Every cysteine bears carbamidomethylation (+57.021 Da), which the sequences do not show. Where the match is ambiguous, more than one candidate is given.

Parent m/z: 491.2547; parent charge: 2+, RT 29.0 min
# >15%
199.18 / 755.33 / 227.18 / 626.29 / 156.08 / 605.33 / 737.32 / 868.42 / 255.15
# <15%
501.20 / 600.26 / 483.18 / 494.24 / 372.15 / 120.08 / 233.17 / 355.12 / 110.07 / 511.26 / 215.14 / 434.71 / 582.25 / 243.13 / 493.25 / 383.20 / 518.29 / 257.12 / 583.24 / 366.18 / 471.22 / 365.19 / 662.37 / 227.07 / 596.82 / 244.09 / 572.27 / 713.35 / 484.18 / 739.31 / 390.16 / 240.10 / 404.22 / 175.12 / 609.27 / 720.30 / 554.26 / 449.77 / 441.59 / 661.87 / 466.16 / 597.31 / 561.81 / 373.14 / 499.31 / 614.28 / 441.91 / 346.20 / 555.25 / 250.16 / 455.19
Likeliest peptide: LLEDQQVH, probability 99%
Mods: none
Formula: C42H68N12O15
Precursor error: +2.2 ppm
Intensity explained: 77%
Taxon: Homo sapiens
Neutral mass: 980.495 Da
Order taken from the database: none
Fragment ions: 156.08 -> y1 +H | 255.15 -> y2 +V | 383.20 -> y3 +Q | 511.26 -> y4 +Q | 626.29 -> y5 +D | 755.33 -> y6 +E | 868.42 -> y7 +L | 434.71 -> y7++ | 227.18 -> b2 +LL | 365.19 -> y3-H2O | 366.18 -> y3-NH3 | 493.25 -> y4-H2O | 494.24 -> y4-NH3 | 609.27 -> y5-NH3 | 737.32 -> y6-H2O | 199.18 -> a2 | 215.14 -> internal LE-CO | 243.13 -> internal LE | 244.09 -> internal DQ | 257.12 -> internal QQ | 355.12 -> internal EDQ-H2O | 372.15 -> internal DQQ | 373.14 -> internal EDQ | 471.22 -> internal DQQV | 501.20 -> internal EDQQ | 110.07 -> immonium H

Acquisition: Sampled organism(s): Homo sapiens. Fragment ions were generated by HCD.